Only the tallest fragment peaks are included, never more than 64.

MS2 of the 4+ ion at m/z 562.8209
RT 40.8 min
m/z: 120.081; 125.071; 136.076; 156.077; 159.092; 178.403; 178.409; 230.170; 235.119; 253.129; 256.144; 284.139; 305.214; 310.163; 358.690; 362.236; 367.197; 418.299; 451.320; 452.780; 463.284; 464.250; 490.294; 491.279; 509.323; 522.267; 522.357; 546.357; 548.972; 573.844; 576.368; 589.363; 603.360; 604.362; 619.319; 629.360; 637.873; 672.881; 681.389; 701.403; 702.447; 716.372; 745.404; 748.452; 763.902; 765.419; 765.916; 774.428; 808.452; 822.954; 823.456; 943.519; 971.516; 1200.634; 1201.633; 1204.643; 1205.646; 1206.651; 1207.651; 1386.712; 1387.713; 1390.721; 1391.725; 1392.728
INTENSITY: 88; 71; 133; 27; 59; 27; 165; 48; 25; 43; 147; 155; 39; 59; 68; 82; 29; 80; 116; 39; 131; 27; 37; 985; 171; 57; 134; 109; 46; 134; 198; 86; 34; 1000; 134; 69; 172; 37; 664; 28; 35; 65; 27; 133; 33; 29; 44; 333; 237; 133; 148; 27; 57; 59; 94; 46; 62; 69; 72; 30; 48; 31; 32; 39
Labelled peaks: 159.09: imm. W; 256.14: int. PW-CO; 284.14: int. PW; 305.21: tag ion; 362.24: b1; 451.32: y1; 452.78: y5^2; 463.28: a2; 491.28: b2; 509.32: y6^2; 522.36: y2; 548.97: y11^3; 573.84: y7^2; 576.37: a3; 604.36: b3; 629.36: y8-NH3^2; 637.87: y8^2; 672.88: y9-NH3^2; 681.39: y9^2; 748.45: y4; 765.42: y10-H2O^2; 765.92: y10-NH3^2; 774.43: y10^2; 822.95: y11^2; 823.46: y11^2 13C
Candidate peptides:
#1 [TMTpro]-GEIPWSQELRPEAK[TMTpro] [secure]
Chemical formula: C89[13C]14H164N22[15N]4O29; Theoretical neutral mass: 2247.2509 Da; Precursor error: +1.6 ppm; Backbone bonds with an ion: 12 of 13; Source protein: 3-phosphoinositide-dependent protein kinase 1 (PDPK1, O15530); Residues: 496-509; Neutral mass: 2247.254 Da; Order not shown by the fragments: P11-E12

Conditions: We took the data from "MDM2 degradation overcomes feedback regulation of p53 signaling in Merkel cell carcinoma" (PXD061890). organism=Homo sapiens. Proteins were subjected to digestion with trypsin. Measured on Orbitrap Fusion Lumos (HCD).